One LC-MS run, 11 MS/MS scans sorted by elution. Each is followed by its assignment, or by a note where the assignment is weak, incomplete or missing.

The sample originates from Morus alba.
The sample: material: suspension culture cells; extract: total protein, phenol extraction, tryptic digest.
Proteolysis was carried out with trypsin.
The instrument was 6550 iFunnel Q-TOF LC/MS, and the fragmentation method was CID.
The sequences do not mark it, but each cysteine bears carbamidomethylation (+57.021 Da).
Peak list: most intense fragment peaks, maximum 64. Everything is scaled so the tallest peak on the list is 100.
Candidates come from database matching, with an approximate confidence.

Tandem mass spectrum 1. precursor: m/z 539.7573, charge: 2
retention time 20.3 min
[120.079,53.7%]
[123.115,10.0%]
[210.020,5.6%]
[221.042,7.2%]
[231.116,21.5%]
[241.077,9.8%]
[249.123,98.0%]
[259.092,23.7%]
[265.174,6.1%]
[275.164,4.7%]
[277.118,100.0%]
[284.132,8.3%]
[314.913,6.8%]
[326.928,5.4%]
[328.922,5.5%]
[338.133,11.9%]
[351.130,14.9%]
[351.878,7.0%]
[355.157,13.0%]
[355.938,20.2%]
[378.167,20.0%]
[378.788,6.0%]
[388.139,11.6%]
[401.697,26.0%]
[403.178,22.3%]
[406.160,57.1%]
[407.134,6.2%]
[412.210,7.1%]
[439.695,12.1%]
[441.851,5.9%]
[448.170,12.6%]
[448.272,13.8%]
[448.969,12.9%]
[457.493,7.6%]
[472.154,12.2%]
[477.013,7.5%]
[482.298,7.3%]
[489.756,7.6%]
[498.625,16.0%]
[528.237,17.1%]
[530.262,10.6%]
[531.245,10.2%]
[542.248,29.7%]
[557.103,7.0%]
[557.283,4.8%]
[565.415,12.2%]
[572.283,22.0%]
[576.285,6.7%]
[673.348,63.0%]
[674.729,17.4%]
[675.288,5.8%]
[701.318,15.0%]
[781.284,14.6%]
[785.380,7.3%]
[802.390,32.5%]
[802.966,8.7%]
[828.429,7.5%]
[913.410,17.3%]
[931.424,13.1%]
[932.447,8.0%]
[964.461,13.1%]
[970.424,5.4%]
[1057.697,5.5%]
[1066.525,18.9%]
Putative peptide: FEEPEATQK (medium, 75%)
Ions assigned: y6 at 673.35; y7 at 802.39; y7^2 at 401.70; y8 at 931.42; b2 at 277.12; b3 at 406.16; y8-18 at 913.41; a2 at 249.12; a3 at 378.17; parent-17^2 at 531.25; internal-EE at 259.09; Imm-F at 120.08

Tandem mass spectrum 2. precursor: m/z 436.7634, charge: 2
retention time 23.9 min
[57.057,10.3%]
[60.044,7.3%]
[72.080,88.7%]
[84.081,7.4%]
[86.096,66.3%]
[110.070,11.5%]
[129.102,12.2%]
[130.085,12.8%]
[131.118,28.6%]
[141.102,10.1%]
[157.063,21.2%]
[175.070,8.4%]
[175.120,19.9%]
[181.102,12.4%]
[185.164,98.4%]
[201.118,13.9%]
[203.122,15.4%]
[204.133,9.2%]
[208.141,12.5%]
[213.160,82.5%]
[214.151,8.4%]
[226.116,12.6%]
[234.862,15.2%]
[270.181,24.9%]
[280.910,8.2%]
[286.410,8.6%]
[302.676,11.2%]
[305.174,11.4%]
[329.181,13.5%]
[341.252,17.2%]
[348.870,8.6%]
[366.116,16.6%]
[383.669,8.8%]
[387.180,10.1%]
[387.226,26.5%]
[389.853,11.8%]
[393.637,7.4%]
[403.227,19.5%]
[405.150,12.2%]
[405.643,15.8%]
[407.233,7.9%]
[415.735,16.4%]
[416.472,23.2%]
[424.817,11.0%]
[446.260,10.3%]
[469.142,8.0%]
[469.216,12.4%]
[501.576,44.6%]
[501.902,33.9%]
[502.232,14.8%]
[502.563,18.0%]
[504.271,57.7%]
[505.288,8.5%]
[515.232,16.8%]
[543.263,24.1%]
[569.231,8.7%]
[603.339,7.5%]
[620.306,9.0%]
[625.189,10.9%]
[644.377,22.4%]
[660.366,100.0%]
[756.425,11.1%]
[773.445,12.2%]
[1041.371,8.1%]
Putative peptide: VLGVTAQGK (high, 99%)
Ions assigned: y2 at 204.13; y4 at 403.23; y5 at 504.27; y6 at 603.34; y7 at 660.37; y8 at 773.45; y8^2 at 387.23; b2 at 213.16; b3 at 270.18; y1-18 at 129.10; y1-17 at 130.09; y8-17 at 756.43; a2 at 185.16; internal-GVTA at 329.18; Imm-V at 72.08; Imm-K-17 at 84.08; Imm-L/I at 86.10

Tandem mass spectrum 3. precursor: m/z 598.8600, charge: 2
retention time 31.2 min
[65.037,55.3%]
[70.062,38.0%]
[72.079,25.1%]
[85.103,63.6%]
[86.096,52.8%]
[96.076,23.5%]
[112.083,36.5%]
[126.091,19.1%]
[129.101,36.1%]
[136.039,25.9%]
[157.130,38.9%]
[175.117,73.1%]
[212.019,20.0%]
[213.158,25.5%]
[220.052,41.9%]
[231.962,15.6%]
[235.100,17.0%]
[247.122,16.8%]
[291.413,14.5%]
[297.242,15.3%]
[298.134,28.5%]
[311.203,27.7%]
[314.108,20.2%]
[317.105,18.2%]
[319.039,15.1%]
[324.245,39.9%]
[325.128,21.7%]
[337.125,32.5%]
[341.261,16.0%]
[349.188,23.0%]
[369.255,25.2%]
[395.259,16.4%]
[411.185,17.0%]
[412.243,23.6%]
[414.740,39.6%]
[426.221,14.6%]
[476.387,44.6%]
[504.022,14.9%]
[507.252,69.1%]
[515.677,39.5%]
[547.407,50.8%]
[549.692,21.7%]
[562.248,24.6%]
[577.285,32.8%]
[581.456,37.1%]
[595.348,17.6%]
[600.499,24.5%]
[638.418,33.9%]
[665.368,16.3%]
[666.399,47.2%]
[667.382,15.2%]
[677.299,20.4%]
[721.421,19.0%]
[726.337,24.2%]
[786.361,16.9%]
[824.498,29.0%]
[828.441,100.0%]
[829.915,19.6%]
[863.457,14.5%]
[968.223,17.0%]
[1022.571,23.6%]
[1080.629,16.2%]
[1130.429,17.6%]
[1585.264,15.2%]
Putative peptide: VIRPAEVGVTR (fairly high, 90%)
Ions assigned: y1 at 175.12; y8 at 828.44; y8^2 at 414.74; b2 at 213.16; b3 at 369.26; b6 at 666.40; b10 at 1022.57; y10-17 at 1080.63; a3 at 341.26; internal-PAE at 298.13; Imm-P at 70.06; Imm-V at 72.08; Imm-L/I at 86.10

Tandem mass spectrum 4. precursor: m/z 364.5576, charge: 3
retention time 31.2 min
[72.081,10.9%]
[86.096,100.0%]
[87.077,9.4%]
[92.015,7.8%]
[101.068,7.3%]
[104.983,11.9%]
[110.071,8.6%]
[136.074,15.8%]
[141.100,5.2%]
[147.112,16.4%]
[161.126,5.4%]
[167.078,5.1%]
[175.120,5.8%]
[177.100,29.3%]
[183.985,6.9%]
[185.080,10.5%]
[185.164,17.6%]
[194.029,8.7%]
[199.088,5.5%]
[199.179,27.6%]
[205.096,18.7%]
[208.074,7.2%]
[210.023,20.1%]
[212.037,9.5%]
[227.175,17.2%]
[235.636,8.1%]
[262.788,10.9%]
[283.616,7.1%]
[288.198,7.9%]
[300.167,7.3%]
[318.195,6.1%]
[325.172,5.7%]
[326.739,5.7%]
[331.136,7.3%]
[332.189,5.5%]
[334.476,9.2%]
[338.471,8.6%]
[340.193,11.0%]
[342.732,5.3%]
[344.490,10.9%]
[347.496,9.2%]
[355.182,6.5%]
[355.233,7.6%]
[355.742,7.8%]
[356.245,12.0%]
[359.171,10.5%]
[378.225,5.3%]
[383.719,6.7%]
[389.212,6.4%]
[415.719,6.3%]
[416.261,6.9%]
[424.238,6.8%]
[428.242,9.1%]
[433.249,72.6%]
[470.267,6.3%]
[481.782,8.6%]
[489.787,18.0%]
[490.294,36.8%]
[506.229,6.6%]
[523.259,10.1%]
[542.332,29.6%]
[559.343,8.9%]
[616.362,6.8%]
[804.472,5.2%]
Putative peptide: ILVSHPLNAK (high, 99%)
Ions assigned: y1 at 147.11; y3 at 332.19; y5 at 542.33; y6^2 at 340.19; y7^2 at 383.72; y8^2 at 433.25; y9^2 at 489.79; b2 at 227.18; y4-17 at 428.24; y8-18^2 at 424.24; a2 at 199.18; Imm-V at 72.08; Imm-L/I at 86.10; Imm-H at 110.07

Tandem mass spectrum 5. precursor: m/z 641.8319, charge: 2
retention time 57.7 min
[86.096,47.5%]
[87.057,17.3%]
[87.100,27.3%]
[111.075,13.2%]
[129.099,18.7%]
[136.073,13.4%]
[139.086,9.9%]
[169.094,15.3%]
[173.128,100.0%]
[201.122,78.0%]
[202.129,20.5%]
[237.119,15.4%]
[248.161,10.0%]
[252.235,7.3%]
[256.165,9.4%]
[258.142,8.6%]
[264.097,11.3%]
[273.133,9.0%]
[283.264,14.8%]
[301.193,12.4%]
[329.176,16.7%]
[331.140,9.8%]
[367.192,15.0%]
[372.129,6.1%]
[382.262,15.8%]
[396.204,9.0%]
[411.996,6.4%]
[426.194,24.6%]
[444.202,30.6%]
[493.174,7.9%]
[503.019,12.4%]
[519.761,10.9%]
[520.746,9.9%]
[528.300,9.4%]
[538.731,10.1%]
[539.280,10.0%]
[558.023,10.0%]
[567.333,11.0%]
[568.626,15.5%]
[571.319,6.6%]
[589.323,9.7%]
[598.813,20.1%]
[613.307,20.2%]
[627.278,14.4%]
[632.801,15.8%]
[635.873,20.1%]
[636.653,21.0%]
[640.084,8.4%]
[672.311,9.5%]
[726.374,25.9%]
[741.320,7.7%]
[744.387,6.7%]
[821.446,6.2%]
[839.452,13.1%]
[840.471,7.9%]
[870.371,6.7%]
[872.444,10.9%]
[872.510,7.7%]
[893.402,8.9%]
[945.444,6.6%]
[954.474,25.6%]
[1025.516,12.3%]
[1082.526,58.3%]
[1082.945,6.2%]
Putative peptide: SLGADLSIDYTK (high, 99%)
Ions assigned: y2 at 248.16; y6 at 726.37; y7 at 839.45; y8 at 954.47; y9 at 1025.52; y10 at 1082.53; b2 at 201.12; b3 at 258.14; b4 at 329.18; b5 at 444.20; b9 at 872.44; y7-18 at 821.45; b5-18 at 426.19; b6-18 at 539.28; a2 at 173.13; Imm-L/I at 86.10; Imm-Y at 136.07

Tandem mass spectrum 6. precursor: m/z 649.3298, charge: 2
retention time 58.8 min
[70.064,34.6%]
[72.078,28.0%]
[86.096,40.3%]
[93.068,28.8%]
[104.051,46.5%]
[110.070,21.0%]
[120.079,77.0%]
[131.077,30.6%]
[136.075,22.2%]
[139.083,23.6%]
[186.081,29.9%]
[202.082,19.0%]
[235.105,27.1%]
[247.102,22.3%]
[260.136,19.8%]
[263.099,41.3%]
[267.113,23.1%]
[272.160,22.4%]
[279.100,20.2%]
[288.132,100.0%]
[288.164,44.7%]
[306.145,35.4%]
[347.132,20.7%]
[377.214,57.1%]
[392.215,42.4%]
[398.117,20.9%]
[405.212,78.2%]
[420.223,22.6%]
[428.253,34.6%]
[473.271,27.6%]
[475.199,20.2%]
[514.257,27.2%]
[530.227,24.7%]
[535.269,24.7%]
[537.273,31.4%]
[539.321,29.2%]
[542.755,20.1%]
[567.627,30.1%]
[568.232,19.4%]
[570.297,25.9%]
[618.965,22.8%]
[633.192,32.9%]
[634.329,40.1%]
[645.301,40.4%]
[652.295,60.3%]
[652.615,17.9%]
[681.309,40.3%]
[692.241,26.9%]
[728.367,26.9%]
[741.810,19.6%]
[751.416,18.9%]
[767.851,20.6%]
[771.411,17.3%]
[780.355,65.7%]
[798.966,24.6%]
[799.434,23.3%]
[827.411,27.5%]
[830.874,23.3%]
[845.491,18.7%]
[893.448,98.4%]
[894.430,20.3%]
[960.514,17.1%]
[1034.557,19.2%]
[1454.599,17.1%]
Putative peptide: GTFVLQDSQFR (high, 99%)
Ions assigned: y4 at 537.27; y5 at 652.30; y6 at 780.36; y7 at 893.45; y9^2 at 570.30; b3 at 306.15; b4 at 405.21; b3-18 at 288.13; a4 at 377.21; Imm-V at 72.08; Imm-L/I at 86.10; Imm-F at 120.08

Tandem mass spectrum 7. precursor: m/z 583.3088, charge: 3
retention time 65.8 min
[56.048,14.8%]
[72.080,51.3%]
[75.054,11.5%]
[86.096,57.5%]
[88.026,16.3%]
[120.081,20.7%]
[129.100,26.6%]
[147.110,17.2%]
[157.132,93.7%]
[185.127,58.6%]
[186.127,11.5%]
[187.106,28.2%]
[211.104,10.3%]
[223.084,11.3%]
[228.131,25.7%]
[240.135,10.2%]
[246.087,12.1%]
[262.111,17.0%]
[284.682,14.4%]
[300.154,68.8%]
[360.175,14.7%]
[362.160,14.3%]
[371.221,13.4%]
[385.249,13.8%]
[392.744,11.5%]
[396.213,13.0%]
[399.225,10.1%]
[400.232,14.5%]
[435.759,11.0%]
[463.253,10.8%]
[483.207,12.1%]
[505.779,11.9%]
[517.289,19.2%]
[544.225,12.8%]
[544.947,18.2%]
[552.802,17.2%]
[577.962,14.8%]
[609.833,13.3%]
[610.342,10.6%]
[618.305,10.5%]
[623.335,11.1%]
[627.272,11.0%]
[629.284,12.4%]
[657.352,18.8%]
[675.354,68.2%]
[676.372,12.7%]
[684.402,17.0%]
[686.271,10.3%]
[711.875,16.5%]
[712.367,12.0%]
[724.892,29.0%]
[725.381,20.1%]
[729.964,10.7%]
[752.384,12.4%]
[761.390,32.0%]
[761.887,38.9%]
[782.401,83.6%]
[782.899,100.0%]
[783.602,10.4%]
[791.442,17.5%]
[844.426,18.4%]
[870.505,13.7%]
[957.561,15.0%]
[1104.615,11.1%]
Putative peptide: ALDVM[Oxidation]NFASVNGKPIR (fairly high, 90%)
Ions assigned: y3 at 385.25; y6 at 684.40; y8 at 870.51; y8^2 at 435.76; y12^2 at 675.35; y13^2 at 724.89; y14^2 at 782.40; b2 at 185.13; b3 at 300.15; b4 at 399.23; a2 at 157.13; internal-SV at 187.11; Imm-V at 72.08; Imm-L/I at 86.10; Imm-F at 120.08; y14^2 13C at 782.90

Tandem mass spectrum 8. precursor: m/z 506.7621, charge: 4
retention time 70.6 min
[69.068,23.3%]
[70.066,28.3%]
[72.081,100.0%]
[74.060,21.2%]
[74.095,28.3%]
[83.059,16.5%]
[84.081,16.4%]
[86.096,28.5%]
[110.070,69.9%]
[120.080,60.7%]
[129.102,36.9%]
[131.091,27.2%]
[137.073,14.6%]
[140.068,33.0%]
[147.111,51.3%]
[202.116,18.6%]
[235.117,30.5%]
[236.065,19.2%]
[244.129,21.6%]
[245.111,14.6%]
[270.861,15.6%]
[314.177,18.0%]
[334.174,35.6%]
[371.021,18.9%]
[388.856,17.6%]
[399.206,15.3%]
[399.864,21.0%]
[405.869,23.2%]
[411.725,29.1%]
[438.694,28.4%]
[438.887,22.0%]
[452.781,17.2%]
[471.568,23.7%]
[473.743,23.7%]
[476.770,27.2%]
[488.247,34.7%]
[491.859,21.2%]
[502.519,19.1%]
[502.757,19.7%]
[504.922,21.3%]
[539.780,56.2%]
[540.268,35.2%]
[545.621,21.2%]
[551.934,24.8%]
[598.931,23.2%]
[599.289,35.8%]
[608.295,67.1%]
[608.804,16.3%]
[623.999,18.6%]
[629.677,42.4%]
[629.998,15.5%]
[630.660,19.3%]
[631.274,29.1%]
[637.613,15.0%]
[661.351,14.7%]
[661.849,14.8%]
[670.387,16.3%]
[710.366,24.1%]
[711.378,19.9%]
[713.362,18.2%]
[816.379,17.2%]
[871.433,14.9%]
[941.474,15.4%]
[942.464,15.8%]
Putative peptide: HPNRPTFLDHVFSITDK (fairly high, 85%)
Ions assigned: y1 at 147.11; y1^2 at 74.06; y6 at 710.37; y11^2 at 661.35; b2 at 235.12; b9^2 at 539.78; b10^2 at 608.30; b10^3 at 405.87; b11^3 at 438.89; y1-18 at 129.10; y2-18 at 244.13; y2-17 at 245.11; b8-17^2 at 473.74; b10-18^2 at 599.29; internal-VFS at 334.17; internal-PNRPTF at 713.36; Imm-P at 70.07; Imm-V at 72.08; Imm-K-17 at 84.08; Imm-L/I at 86.10; Imm-H at 110.07; Imm-F at 120.08; y11^2 13C at 661.85

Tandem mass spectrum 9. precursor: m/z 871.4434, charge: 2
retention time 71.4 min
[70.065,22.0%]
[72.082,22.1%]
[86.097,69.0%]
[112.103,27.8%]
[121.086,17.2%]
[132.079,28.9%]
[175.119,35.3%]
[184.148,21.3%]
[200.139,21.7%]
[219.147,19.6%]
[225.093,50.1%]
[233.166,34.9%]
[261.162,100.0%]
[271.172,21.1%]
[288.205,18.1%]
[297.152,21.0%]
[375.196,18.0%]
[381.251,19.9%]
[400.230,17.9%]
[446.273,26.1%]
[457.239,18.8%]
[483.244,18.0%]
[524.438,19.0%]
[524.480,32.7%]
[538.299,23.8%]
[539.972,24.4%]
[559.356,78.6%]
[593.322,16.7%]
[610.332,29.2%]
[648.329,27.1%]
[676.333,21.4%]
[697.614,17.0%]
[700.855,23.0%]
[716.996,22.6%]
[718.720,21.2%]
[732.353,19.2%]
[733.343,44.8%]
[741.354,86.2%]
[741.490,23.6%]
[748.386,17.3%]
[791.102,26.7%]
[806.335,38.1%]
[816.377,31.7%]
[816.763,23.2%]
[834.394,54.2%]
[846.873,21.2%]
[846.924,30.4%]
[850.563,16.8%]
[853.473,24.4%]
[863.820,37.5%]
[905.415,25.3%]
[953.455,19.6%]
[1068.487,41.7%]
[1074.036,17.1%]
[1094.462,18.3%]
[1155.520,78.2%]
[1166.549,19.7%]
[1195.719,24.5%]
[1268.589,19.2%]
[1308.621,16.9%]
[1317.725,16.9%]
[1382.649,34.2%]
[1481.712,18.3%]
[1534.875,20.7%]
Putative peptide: LFVGGLSYATDDQSLR (high, 99%)
Ions assigned: y1 at 175.12; y2 at 288.21; y6 at 733.34; y7 at 834.39; y8 at 905.42; y9 at 1068.49; y10 at 1155.52; y11 at 1268.59; y13 at 1382.65; y14 at 1481.71; y14^2 at 741.35; b2 at 261.16; y2-17 at 271.17; y7-18 at 816.38; y12-17 at 1308.62; y14-18^2 at 732.35; a2 at 233.17; Imm-V at 72.08; Imm-L/I at 86.10

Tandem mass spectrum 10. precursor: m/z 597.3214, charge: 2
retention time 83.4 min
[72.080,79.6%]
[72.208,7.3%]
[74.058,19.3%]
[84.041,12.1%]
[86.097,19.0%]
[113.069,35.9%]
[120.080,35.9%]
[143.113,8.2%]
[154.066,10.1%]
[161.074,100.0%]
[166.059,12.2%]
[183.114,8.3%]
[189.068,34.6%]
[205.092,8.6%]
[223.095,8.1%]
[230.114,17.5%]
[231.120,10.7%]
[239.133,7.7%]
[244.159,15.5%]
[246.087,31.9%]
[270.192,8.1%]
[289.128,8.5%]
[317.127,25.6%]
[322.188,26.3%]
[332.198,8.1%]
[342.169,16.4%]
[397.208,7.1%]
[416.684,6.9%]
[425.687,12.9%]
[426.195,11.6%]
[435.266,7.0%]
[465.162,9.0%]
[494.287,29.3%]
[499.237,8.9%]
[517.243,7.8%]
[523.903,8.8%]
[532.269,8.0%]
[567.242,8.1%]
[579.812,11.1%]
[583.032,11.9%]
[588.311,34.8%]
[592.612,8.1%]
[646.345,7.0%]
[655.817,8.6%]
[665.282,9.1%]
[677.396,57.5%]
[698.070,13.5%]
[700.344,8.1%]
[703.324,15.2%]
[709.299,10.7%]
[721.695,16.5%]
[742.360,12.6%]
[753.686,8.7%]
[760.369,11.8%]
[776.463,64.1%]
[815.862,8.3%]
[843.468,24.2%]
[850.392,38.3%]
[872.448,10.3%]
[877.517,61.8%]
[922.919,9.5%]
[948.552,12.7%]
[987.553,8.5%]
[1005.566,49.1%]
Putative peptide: GMGATVELLFR (high, 99%)
Ions assigned: y2 at 322.19; y3 at 435.27; y5 at 677.40; y6 at 776.46; y7 at 877.52; y8 at 948.55; y9 at 1005.57; b2 at 189.07; b3 at 246.09; b4 at 317.13; b6 at 517.24; b9 at 872.45; y9-18 at 987.55; y9-18^2 at 494.29; b6-18 at 499.24; a2 at 161.07; parent-18^2 at 588.31; internal-GAT at 230.11; Imm-V at 72.08; Imm-L/I at 86.10; Imm-F at 120.08

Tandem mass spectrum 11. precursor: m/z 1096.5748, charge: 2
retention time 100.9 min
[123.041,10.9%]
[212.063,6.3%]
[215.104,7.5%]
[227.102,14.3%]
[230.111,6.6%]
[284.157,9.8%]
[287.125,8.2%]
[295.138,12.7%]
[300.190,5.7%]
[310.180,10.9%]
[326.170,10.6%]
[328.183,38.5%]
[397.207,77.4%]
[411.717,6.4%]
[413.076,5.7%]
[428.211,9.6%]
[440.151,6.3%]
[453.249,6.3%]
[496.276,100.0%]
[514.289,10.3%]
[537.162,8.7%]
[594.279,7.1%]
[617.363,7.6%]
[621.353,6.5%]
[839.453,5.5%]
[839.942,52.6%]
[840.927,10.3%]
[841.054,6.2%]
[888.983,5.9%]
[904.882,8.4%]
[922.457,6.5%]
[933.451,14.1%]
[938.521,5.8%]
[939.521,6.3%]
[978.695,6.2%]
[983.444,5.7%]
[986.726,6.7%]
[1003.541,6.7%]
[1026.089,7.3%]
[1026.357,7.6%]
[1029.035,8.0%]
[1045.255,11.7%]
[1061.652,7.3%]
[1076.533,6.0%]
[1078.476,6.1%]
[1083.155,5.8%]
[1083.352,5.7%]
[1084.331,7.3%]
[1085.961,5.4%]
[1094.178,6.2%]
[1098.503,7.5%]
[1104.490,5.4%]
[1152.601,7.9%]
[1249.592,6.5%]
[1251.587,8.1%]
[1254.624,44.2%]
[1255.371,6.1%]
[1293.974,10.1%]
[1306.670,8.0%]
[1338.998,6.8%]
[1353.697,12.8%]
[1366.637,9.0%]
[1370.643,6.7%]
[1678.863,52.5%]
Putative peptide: [Acetyl]-ATLSVPEVVPSPLEDAEQLR (fairly high, 90%)
Ions assigned: y11 at 1254.62; y12 at 1353.70; y15 at 1678.86; y15^2 at 839.94; b2 at 215.10; b3 at 328.18; b5 at 514.29; b8 at 839.45; b9 at 938.52; b3-18 at 310.18; b4-18 at 397.21; b5-18 at 496.28; a3 at 300.19; internal-PE at 227.10; internal-VPE at 326.17; b9 13C at 939.52